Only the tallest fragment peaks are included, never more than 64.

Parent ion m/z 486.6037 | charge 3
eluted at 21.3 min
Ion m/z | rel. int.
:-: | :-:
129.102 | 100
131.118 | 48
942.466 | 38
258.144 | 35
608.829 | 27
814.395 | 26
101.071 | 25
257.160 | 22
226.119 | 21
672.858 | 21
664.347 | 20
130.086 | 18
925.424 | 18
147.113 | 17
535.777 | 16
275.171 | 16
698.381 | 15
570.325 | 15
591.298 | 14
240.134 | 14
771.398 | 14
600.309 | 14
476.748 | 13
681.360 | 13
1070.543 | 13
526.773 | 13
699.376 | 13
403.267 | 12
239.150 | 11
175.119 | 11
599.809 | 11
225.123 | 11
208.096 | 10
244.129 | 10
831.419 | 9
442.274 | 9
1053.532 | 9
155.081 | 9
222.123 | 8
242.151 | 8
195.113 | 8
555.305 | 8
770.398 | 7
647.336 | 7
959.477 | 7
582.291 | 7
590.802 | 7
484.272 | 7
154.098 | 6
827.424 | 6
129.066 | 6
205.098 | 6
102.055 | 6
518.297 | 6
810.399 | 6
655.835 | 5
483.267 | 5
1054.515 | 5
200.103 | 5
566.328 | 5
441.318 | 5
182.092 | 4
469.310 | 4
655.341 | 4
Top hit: QLAELETWVLQK (confidence 90%)
Mods: none | Molecular formula: C67H108N16O20 | Calculated mass: 1456.7926 Da | Precursor error: -2.3 ppm | Backbone bonds with an ion: 5 of 11 | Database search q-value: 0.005 | Protein: Histone-lysine N-methyltransferase SETDB1 (Setdb1, O88974) | Position in protein: 60-71 | Organism: Mus musculus | Neutral mass: 1456.789 Da
Labelled peaks:
147.11	y1
275.17	y2
608.83	y10++
242.15	b2
555.31	b5
1070.54	b9
129.10	y1-H2O
130.09	y1-NH3
257.16	y2-H2O
258.14	y2-NH3
469.31	y4-H2O
600.31	y10-NH3++
225.12	b2-NH3
1053.53	b9-NH3
101.07	a1
102.06	immonium E

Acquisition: In terms of species, the sample is from Mus musculus. Conditions of this sample: strain: C57BL/6J; material: hippocampus; time: 7 days after status epilepticus induction. Cleavage enzyme: trypsin. Data were collected on Q Exactive.